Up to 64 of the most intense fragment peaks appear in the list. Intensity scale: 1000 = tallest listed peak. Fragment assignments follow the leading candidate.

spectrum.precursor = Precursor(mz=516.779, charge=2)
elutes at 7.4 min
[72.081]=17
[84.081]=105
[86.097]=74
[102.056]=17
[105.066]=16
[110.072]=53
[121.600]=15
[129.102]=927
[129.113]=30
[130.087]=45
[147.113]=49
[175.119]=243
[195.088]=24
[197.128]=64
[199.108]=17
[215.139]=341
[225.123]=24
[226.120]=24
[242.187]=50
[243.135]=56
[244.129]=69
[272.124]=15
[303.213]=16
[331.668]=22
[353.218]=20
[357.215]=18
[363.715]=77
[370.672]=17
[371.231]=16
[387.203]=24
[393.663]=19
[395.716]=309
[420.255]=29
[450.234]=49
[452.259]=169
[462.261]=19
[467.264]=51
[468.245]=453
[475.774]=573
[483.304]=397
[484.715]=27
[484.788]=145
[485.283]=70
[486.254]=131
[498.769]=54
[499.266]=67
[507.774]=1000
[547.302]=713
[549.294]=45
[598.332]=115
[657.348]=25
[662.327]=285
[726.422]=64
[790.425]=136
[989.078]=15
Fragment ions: 507.774 precursor-H2O(2+), 547.302 y4, 468.245 b4-H2O, 483.304 y4-CH4SO, 215.139 a2, 395.716 y6(2+), 662.327 y5, 175.119 y1, 452.259 y7(2+), 790.425 y6, 486.254 b4, 598.332 y5-CH4SO, 84.081 immonium K-NH3, 363.715 y6-CH4SO(2+), 86.097 immonium L/I, 244.129 int KD, 726.422 y6-CH4SO, 243.135 b2, 242.187 int LK, 129.113 immonium R, 420.255 y7-CH4SO(2+), 387.203 y6-NH3(2+), 225.123 b2-H2O, 331.668 y5(2+), 353.218 b3-H2O, 357.215 int LKD, 102.056 a1, 371.231 b3, 303.213 y2
Peptide call: ELKDPM[Oxidation]KR
P(correct): 99%
Modified residues: oxidation on M6; Theoretical neutral mass: 1031.5434 Da; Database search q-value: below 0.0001; Protein's organism: Nasonia vitripennis; Stretches of unproven order: P5-M6

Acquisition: The sample comes from Nasonia vitripennis. The peptides result from digestion with trypsin. Which instrument? Q Exactive HF.